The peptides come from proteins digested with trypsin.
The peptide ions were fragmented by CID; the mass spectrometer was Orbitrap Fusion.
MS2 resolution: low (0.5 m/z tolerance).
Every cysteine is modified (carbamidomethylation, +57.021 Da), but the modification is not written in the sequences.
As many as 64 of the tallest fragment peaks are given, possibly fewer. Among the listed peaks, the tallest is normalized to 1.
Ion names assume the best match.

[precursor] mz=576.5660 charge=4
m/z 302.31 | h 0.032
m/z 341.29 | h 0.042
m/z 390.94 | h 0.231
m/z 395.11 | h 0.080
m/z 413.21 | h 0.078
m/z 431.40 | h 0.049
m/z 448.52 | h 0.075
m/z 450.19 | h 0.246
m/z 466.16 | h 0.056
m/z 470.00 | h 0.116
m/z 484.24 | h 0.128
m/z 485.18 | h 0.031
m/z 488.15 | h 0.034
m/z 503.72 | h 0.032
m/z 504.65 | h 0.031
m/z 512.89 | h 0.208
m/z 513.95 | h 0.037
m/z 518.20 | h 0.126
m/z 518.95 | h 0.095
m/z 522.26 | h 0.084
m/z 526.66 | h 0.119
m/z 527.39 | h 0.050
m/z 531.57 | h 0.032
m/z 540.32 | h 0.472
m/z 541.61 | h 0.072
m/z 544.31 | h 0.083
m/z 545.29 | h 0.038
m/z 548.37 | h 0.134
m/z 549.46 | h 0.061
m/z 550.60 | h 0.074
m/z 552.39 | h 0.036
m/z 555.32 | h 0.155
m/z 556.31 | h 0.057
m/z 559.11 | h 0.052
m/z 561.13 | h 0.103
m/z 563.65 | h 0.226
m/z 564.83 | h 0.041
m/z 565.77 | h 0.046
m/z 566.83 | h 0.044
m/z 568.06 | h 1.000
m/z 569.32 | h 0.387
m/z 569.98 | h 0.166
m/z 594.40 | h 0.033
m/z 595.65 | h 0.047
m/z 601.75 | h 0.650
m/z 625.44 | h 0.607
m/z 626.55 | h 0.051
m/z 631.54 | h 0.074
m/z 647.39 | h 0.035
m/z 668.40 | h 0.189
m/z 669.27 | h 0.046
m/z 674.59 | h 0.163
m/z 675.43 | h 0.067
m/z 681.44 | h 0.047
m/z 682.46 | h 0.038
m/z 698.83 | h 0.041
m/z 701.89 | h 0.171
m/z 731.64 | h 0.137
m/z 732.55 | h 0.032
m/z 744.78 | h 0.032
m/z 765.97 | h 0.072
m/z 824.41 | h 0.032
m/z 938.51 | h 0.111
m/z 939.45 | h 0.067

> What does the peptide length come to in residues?
Length: 21 residues.

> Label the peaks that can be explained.
544.31 y5, 681.44 y6, 390.94 y7++, 512.89 y9++, 569.32 y10++, 674.59 y12++, 450.19 y12+++, 731.64 y13++, 540.32 y14+++, 601.75 y16+++, 701.89 y19+++, 484.24 b5-H2O, 555.32 b6-H2O, 824.41 b8-H2O, 938.51 b9-H2O, 518.20 b10-H2O++, 668.40 b7-H2O or y18+++, 485.18 b5-H2O iso1, 545.29 y5 iso1, 556.31 b6-H2O iso1

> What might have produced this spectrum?
EATEAAIRNPLLEDVHLQGAR 99%

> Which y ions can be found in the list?
y5, y6, y7, y9, y10, y12, y13, y14, y16 and y19.

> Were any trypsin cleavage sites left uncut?
1 in total, after R8.